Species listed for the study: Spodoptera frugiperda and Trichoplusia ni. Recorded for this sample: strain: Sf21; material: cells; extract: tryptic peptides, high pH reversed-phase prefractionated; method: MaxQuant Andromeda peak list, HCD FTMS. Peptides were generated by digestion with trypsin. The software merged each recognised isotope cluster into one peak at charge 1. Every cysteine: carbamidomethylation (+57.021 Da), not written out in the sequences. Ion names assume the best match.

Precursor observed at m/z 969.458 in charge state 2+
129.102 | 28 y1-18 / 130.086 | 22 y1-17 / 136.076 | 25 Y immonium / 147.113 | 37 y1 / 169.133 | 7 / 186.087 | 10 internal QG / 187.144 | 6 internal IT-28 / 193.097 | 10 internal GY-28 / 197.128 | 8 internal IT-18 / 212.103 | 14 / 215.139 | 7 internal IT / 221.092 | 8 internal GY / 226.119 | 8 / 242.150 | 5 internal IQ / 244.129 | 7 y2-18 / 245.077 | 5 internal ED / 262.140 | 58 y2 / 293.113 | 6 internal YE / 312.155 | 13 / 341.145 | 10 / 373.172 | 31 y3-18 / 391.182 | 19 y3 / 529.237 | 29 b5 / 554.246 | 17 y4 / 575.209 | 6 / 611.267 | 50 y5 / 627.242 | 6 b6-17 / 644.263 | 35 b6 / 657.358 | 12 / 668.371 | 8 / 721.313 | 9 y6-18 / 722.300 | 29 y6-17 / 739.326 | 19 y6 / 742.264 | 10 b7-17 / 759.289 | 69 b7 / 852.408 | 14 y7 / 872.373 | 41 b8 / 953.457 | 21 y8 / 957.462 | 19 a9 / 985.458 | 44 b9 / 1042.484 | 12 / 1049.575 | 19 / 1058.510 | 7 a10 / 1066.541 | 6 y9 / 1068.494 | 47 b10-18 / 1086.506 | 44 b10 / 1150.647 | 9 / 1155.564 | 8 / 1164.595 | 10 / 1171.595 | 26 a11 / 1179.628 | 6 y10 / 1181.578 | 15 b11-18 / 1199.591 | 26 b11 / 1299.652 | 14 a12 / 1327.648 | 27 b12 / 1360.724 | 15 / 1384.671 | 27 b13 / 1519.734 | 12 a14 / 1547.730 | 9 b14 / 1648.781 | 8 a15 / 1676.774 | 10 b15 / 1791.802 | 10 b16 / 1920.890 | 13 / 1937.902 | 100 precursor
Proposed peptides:
- RGEADDDIITIQGYEDK | firm
Formula: C81H128N22O33
Theoretical neutral mass: 1936.9014 Da
Cleavages seen: 12 of 16
Neutral mass: 1936.901 Da
Residues whose order the peaks leave open: R1-D5